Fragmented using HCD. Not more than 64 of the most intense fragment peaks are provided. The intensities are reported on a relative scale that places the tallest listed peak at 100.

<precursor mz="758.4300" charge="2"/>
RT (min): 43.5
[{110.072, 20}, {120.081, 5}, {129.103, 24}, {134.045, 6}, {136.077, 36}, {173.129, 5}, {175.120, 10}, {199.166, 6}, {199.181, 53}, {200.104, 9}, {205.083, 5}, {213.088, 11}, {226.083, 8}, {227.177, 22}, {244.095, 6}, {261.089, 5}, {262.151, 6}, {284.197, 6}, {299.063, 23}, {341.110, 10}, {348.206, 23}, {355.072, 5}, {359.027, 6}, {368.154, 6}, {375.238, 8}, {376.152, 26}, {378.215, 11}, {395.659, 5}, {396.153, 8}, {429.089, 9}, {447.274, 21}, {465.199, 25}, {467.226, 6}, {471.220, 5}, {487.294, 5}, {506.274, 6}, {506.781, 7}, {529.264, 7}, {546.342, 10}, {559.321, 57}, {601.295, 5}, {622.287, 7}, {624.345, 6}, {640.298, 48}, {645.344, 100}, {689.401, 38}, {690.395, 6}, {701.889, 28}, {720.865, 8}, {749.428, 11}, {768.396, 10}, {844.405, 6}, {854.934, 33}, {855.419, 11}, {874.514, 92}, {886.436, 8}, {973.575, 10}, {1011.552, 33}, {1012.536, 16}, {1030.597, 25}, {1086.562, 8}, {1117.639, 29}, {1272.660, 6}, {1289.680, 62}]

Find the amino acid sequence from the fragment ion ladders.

The precursor sits at m/z 758.4300 with charge 2+, so the neutral mass is 1514.845 Da.

y ladder from the C-terminus, baseline water + proton = 19.018:
y1 175.120: +156.102 = R
y2 262.151: +87.031 = S
y3 375.238: +113.087 = L/I
y 689.401: +314.163 = a gap that could be K + W
y 874.514: +185.113 = a gap that could be G + K
y 973.575: +99.061 = V
y 1030.597: +57.022 = G
y 1117.639: +87.042 = S
y 1289.680: +172.041 = a gap that could be D + G
From the last y ion to the whole peptide (MH+): 226.17 = a mass that would fit L/I + L/I

b ions: N-terminus first, starting mass one proton (1.007):
b2 227.177: +226.170 = a mass that would fit L/I + L/I
b3 284.197: +57.020 = G

Joining the ladders at b 284.197 and y 1117.639: 115.02 = D

From these steps alone: <226.170>GDSGV<185.113><314.163>LSR. L is written for L/I.

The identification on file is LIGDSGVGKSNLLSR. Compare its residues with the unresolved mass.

226.170 = LI (calculated 226.168)
185.113 = GK (calculated 185.116)
314.163 = SNL (calculated 314.159)
The peptide's calculated mass is 1514.842 Da.

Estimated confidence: firm
Explained peaks: y1 175.12, a2 199.18, b2 227.18, y2 262.15, b3 284.20, y3 375.24, y9²⁺ 487.29, y11²⁺ 559.32, b7-H2O 624.35, y13²⁺ 645.34, y6 689.40, y14²⁺ 701.89, prec-H2O²⁺ 749.43, y8 874.51, y9 973.58, y10 1030.60, y11 1117.64, y13-NH3 1272.66, y13 1289.68